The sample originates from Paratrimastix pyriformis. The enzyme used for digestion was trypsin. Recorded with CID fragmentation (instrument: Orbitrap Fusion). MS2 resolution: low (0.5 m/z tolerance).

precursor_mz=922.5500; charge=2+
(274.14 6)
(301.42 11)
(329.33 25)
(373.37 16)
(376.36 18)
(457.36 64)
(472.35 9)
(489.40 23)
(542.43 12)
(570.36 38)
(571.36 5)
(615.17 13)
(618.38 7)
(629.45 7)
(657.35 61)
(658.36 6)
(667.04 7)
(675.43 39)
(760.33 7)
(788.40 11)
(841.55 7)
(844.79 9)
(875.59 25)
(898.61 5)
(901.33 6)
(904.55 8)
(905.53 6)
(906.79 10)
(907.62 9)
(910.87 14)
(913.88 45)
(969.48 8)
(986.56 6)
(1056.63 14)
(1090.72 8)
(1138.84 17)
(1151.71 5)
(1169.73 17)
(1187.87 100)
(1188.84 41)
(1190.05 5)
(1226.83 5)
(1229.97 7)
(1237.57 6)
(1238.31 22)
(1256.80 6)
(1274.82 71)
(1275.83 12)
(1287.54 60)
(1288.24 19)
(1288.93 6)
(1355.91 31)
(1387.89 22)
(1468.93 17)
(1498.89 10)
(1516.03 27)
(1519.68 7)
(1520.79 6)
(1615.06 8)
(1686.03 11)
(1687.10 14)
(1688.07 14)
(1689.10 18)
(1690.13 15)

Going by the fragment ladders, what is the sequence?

For the precursor at m/z 922.5500 in charge state 2+, the neutral mass is 1843.085 Da.

The y ions, taken from the C-terminus, build up from water plus a proton (19.018):
y1 376.36: +357.34 = K(+229.16)
y2 489.40: +113.04 = L/I
y3 618.38: +128.98 = E
y4 675.43: +57.05 = G
y6 875.59: +200.16 = possibly A + E, or L/I + S, or T + V (order not shown)
y8 1090.72: +215.13 = possibly N + T, or Q + S (order not shown)
y9 1187.87: +97.15 = P
y10 1274.82: +86.95 = S
y11 1387.89: +113.07 = L/I
y12 1516.03: +128.14 = Q
Going from the last y ion to the whole peptide (MH+): 328.06 = V with the terminal +229.16

Take a proton (1.007) as the start and read the b series from the N-terminus:
b1 329.33: +328.32 = V with the terminal +229.16
b2 457.36: +128.03 = Q
b3 570.36: +113.00 = L/I
b4 657.35: +86.99 = S
b6 841.55: +184.20 = possibly A + L/I, or P + S (order not shown)
b7 969.48: +127.93 = Q
b8 1056.63: +87.15 = S
b9 1169.73: +113.10 = L/I
b10 1226.83: +57.10 = G
b11 1355.91: +129.08 = E
b12 1468.93: +113.02 = L/I
MH+ minus water minus the last b ion: 357.15 = K(+229.16)

Given the precursor mass, the b ion at 841.55 and the y ion at 1090.72 break bonds that are 87.17 apart: S

The matched peptide reads (tmt)-VQISPSQSIGELK(tmt) and has a calculated mass of 1843.082 Da. The ladders do not distinguish L from I.

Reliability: secure, 99%
Peak assignments:
| m/z | ion |
|---|---|
| 376.36 | y1 |
| 489.40 | y2 |
| 618.38 | y3 |
| 675.43 | y4 |
| 875.59 | y6 |
| 1090.72 | y8 |
| 1187.87 | y9 |
| 1274.82 | y10 |
| 1387.89 | y11 |
| 1516.03 | y12 |
| 329.33 | b1 |
| 457.36 | b2 |
| 570.36 | b3 |
| 657.35 | b4 |
| 841.55 | b6 |
| 969.48 | b7 |
| 1056.63 | b8 |
| 1169.73 | b9 |
| 1226.83 | b10 |
| 1355.91 | b11 |
| 1468.93 | b12 |
| 472.35 | y2-17 |
| 986.56 | y7-17 |
| 1256.80 | y10-18 |
| 1498.89 | y12-17 |
| 1151.71 | b9-18 |
| 301.42 | a1 |
| 542.43 | a3 |
| 629.45 | a4 |
| 913.88 | precursor-18(2+) |
| 571.36 | b3+i |
| 658.36 | b4+i |
| 1188.84 | y9+i |
| 1275.83 | y10+i |